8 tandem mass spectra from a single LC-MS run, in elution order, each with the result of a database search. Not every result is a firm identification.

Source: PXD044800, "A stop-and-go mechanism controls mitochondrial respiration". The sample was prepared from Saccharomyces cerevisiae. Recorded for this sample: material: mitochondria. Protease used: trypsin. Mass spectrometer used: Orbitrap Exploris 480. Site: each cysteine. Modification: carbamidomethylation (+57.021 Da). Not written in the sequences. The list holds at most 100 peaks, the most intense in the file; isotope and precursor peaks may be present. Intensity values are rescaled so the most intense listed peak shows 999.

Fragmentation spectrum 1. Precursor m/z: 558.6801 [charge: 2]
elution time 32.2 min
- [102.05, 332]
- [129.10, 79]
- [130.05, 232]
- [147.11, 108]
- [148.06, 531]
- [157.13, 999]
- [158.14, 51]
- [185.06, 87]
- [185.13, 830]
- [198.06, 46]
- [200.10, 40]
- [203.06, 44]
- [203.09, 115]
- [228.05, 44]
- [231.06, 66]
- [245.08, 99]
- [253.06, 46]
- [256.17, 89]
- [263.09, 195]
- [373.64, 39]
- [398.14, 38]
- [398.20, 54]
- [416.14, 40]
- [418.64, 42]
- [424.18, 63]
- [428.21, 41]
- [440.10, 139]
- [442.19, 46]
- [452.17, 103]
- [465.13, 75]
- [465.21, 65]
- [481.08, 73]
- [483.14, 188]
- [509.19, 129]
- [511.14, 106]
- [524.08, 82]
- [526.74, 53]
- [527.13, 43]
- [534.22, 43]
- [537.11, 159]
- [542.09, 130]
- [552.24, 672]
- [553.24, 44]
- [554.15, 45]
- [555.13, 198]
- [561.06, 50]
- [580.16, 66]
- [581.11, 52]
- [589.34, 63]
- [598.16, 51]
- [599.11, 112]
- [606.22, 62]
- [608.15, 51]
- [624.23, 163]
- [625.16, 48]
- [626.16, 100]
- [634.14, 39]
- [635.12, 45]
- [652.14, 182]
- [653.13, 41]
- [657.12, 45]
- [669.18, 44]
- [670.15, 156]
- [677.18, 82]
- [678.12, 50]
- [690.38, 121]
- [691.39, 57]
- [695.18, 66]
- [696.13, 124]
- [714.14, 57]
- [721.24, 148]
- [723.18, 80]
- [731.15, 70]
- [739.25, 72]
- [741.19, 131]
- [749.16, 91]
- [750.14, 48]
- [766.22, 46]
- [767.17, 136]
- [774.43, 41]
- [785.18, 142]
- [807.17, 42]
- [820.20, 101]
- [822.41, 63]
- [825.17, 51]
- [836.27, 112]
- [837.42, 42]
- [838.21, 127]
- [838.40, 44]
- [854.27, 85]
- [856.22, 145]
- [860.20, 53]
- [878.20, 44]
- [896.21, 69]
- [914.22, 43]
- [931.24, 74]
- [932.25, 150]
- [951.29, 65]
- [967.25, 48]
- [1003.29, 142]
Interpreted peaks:
mz,ion
148.06,y1
263.09,y2
185.13,b2
256.17,b3
452.17,b5
509.19,b6
739.25,b8
854.27,b9
130.05,y1-H2O
245.08,y2-H2O
914.22,y9-H2O
606.22,b7-H2O
721.24,b8-H2O
836.27,b9-H2O
951.29,b10-H2O
157.13,a2
424.18,a5
200.10,internal AAG
102.05,E immonium
158.14,a2 isotope
Peptide call: IAAGDGDDDDE and an aluminium ion in place of three protons (+23.958 Da), position not fixed by the fragments
ID confidence: strong, 90%

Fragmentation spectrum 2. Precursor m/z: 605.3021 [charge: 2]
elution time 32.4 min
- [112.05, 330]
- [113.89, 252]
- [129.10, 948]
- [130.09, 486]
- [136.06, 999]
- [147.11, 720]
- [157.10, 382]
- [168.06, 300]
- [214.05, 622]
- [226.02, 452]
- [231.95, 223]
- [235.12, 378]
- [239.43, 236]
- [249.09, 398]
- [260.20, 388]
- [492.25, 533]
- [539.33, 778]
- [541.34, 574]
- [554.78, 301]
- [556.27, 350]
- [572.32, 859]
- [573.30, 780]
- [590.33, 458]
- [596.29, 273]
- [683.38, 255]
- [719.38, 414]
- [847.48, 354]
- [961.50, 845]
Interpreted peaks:
mz,ion
147.11,y1
260.20,y2
590.33,y4
719.38,y5
847.48,y6
961.50,y7
554.78,y8++
249.09,b2
129.10,y1-H2O
130.09,y1-NH3
572.32,y4-H2O
573.30,y4-NH3
596.29,precursor-H2O++
Peptide call: TM[Oxidation]NKEW[Oxidation]QLK
ID confidence: moderate, 75%

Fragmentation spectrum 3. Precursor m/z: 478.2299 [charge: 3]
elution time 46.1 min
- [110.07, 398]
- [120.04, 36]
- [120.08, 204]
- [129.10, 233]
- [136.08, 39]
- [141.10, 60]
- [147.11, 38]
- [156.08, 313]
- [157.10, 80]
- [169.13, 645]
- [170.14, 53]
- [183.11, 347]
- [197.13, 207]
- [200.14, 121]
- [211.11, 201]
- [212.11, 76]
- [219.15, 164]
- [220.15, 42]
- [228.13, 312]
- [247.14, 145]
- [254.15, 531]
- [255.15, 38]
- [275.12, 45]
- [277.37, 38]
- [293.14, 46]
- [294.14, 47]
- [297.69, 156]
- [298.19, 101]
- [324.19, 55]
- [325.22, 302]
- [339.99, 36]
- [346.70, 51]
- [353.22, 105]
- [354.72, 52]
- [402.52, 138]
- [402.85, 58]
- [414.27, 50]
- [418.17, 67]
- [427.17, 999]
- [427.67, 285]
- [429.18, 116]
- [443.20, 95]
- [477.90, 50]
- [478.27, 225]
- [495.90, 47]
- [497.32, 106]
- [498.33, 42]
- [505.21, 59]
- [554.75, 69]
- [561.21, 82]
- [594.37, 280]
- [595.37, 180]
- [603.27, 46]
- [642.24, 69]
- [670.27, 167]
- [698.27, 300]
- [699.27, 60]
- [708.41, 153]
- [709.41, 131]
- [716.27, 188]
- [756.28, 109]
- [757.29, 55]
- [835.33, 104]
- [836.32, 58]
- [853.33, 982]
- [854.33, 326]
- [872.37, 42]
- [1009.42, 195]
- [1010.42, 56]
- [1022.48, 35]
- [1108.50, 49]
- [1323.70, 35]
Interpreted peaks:
mz,ion
156.08,y1
293.14,y2
642.24,y5
756.28,y6
853.33,y7
427.17,y7++
1009.42,y9
505.21,y9++
1108.50,y10
554.75,y10++
603.27,y11++
402.52,y11+++
228.13,b2
275.12,y2-H2O
835.33,y7-H2O
418.17,y7-H2O++
211.11,b2-NH3
200.14,a2
129.10,internal VG-CO
157.10,internal VG
169.13,internal PV-CO
197.13,internal PV
212.11,internal NP
254.15,internal PVG
353.22,internal PVGV
561.21,internal PND[Dehydrated]DH
698.27,internal PND[Dehydrated]DHH
110.07,H immonium
170.14,internal PV-CO isotope
255.15,internal PVG isotope
402.85,y11+++ isotope
427.67,y7++ isotope
699.27,internal PND[Dehydrated]DHH isotope
757.29,y6 isotope
836.32,y7-H2O isotope
854.33,y7 isotope
1010.42,y9 isotope
Peptide call: LNPVGVPND[Dehydrated]DHHH
ID confidence: weak, 45%
Also possible: LNPVGVPNDD[Dehydrated]HHH [weak, 45%]
Localization is not certain.

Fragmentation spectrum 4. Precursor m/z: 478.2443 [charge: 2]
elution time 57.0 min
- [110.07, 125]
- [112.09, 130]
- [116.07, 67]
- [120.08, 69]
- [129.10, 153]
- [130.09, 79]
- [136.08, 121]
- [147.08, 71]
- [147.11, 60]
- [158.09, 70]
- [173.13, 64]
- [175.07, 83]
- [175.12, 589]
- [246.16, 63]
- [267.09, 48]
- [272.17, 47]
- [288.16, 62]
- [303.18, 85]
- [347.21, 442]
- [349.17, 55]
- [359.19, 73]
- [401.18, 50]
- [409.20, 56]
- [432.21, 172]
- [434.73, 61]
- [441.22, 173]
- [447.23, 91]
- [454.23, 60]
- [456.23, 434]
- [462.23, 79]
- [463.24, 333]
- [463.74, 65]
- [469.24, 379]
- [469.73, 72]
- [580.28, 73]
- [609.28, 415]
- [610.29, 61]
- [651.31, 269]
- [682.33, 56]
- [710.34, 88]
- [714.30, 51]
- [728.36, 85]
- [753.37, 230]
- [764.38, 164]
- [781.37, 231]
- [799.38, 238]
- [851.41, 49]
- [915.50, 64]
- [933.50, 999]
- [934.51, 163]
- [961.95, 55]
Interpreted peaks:
mz,ion
175.12,y1
246.16,y2
347.21,y3
434.73,y8++
175.07,b2
288.16,b3
359.19,b4
609.28,b6
710.34,b7
781.37,b8
158.09,y1-NH3
580.28,y5-NH3
651.31,y6-NH3
764.38,y7-NH3
851.41,y8-NH3
147.08,a2
469.24,precursor-H2O++
112.09,R-NH3 immonium
469.73,precursor-H2O++ isotope
610.29,b6 isotope
Peptide call: SSLALDTAR + a sodium ion in place of a proton (+21.982 Da) (site open)
ID confidence: strong, 90%

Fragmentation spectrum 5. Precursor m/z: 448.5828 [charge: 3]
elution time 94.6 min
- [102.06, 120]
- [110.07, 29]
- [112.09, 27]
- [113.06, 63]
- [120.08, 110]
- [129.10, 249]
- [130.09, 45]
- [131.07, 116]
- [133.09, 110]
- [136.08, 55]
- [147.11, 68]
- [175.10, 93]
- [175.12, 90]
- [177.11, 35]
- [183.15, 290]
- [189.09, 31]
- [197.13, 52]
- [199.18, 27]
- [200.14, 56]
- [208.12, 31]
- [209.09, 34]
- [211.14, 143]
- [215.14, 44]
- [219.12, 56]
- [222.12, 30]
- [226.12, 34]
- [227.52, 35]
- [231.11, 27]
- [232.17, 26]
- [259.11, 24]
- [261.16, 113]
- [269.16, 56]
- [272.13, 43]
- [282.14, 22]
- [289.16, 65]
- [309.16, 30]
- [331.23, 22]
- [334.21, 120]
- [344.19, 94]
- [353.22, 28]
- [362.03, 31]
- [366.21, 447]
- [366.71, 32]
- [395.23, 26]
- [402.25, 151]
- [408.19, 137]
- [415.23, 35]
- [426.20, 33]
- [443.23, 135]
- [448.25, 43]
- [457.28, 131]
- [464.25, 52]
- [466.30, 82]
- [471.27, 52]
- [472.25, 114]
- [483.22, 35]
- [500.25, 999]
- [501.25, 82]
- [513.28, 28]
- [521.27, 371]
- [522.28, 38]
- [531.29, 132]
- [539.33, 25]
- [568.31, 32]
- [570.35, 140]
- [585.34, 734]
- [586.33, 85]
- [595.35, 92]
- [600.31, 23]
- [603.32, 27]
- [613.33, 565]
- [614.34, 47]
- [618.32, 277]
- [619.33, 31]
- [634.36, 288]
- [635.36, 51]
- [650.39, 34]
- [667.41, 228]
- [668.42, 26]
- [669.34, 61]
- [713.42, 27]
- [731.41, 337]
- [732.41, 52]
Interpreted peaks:
mz,ion
147.11,y1
261.16,y2
408.19,y3
521.27,y4
634.36,y5
731.41,y6
366.21,y6++
443.23,b3
222.12,b3++
500.25,b4
613.33,b5
129.10,y1-H2O
130.09,y1-NH3
344.19,y3-CH4SO
457.28,y4-CH4SO
667.41,y6-CH4SO
334.21,y6-CH4SO++
426.20,b3-NH3
483.22,b4-NH3
415.23,a3
472.25,a4
585.34,a5
183.15,internal IP-CO
211.14,internal IP
112.09,R-NH3 immonium
366.71,y6++ isotope
501.25,b4 isotope
522.28,y4 isotope
586.33,a5 isotope
614.34,b5 isotope
635.36,y5 isotope
668.42,y6-CH4SO isotope
Peptide call: RE[Methyl]E[Methyl]GIPLLM[Oxidation]NK
ID confidence: weak, 45%
Also possible: R[Methyl]E[Methyl]EGIPLLM[Oxidation]NK [very weak, 25%]; R[Methyl]EE[Methyl]GIPLLM[Oxidation]NK [very weak, 20%]
Localization is not certain.

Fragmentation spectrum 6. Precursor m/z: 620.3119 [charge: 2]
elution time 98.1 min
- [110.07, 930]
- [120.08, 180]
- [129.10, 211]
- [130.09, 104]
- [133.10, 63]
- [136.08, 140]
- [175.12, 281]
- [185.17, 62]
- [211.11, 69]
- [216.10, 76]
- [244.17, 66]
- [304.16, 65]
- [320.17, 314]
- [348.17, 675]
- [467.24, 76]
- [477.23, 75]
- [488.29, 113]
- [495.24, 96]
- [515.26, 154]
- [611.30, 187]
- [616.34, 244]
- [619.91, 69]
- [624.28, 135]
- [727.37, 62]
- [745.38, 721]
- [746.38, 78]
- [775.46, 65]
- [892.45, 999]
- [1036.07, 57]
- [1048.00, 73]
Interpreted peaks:
mz,ion
175.12,y1
304.16,y2
488.29,y4
616.34,y5
745.38,y6
892.45,y7
515.26,y8++
211.11,b2
348.17,b3
495.24,b4
624.28,b5
727.37,y6-H2O
477.23,b4-H2O
320.17,a3
467.24,a4
611.30,precursor-H2O++
110.07,H immonium
120.08,F immonium
Peptide call: LN[Ammonia-loss]HFEQAIER
ID confidence: moderate, 75%

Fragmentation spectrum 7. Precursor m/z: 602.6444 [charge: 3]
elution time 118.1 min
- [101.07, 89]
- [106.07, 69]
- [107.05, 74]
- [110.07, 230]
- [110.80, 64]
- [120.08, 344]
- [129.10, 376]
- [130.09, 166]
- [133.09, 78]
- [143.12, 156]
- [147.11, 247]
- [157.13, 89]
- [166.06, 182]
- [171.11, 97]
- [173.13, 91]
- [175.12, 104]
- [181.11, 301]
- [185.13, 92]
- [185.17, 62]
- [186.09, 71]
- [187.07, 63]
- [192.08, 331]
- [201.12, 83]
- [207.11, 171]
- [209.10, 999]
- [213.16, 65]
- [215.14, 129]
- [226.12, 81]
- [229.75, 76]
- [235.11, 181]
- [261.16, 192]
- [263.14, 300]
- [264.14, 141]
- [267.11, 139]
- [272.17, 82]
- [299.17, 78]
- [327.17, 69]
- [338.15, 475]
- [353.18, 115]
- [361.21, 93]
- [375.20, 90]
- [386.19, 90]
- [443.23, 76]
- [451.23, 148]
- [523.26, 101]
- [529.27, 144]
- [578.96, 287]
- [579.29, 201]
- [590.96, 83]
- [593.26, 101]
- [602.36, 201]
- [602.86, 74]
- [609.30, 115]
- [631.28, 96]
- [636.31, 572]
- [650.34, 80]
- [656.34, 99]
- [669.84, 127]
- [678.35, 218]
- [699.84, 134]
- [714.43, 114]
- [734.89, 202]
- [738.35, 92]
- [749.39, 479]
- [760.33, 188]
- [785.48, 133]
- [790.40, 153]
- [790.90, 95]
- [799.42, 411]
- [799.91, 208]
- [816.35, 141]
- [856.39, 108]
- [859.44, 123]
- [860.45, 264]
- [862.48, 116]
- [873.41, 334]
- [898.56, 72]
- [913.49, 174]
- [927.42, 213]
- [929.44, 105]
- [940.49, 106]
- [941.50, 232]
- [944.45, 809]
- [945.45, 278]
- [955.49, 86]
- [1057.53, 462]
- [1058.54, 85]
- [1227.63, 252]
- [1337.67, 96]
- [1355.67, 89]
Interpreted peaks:
mz,ion
147.11,y1
261.16,y2
609.30,y5
760.33,y6
873.41,y7
944.45,y8
1057.53,y9
529.27,y9++
1227.63,y11
678.35,y12++
734.89,y13++
799.42,y14++
578.96,y15+++
209.10,b2
338.15,b3
451.23,b4
226.12,b4++
579.29,b5
636.31,b6
749.39,b7
375.20,b7++
862.48,b8
656.34,b12++
699.84,b13++
129.10,y1-H2O
130.09,y1-NH3
856.39,y7-NH3
927.42,y8-NH3
1337.67,y12-H2O
669.84,y12-NH3++
790.40,y14-H2O++
859.44,y15-NH3++
181.11,a2
143.12,internal GI-CO
157.13,internal IA-CO
171.11,internal GI
185.13,internal IA
186.09,internal QG
207.11,internal SF-CO
235.11,internal SF
267.11,internal HE
299.17,internal IQG
101.07,Q immonium
110.07,H immonium
120.08,F immonium
790.90,y14-H2O++ isotope
945.45,y8 isotope
Peptide call: AHEIQGIIALENSFNK plus a sodium ion in place of a proton (+21.982 Da), site not determined
ID confidence: strong, 90%

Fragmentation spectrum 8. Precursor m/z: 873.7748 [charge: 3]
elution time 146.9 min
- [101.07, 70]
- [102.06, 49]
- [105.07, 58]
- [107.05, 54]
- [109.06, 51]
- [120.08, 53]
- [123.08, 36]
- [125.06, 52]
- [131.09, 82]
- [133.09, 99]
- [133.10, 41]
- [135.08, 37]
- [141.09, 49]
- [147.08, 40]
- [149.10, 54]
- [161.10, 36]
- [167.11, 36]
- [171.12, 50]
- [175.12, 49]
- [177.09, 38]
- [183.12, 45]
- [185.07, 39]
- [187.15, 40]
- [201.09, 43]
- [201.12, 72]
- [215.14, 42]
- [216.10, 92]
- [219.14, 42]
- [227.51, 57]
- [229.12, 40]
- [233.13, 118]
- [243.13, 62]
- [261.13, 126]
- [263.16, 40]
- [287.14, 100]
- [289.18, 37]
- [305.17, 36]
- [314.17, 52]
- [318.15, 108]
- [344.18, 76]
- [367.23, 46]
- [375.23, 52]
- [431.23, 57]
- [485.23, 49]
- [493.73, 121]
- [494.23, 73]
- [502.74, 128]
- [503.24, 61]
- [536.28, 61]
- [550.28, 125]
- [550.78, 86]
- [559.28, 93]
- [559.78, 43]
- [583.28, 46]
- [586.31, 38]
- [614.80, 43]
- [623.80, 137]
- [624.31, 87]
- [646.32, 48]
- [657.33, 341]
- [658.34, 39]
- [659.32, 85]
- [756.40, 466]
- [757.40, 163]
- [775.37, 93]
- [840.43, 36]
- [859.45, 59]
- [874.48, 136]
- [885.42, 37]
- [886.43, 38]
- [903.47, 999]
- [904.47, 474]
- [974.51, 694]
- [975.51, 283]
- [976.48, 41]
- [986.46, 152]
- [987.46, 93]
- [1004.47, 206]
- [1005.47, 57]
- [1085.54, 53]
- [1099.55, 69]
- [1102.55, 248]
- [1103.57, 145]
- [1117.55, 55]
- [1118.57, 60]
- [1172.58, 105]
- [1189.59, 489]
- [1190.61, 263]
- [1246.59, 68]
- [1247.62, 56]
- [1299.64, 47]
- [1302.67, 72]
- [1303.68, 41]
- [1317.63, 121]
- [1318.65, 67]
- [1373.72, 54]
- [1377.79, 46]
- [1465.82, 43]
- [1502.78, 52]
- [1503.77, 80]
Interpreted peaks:
mz,ion
175.12,y1
375.23,y3
657.33,y6
756.40,y7
903.47,y8
974.51,y9
1102.55,y10
1189.59,y11
1302.67,y12
1373.72,y13
1502.78,y14
261.13,b2
318.15,b3
431.23,b4
646.32,b6
775.37,b7
1004.47,b9
1117.55,b10
1246.59,b11
1317.63,b12
886.43,y8-NH3
1085.54,y10-NH3
1172.58,y11-NH3
367.23,b4-CH4SO
885.42,b8-H2O
986.46,b9-H2O
1099.55,b10-H2O
1299.64,b12-H2O
233.13,a2
976.48,a9
201.09,internal EA
201.12,internal LS
215.14,internal TI
216.10,internal SQ
243.13,internal IE
287.14,internal SQA
314.17,internal IEA
344.18,internal TIE
101.07,Q immonium
102.06,E immonium
120.08,F immonium
658.34,y6 isotope
757.40,y7 isotope
904.47,y8 isotope
975.51,y9 isotope
987.46,b9-H2O isotope
1005.47,b9 isotope
1190.61,y11 isotope
1318.65,b12 isotope
Peptide call: M[Oxidation]LGLSQEQTIEALSQAFVD[Dehydrated]GQSLR
ID confidence: strong, 90%
Chemical formula: C112H183N31O39S
Intensity explained: 70%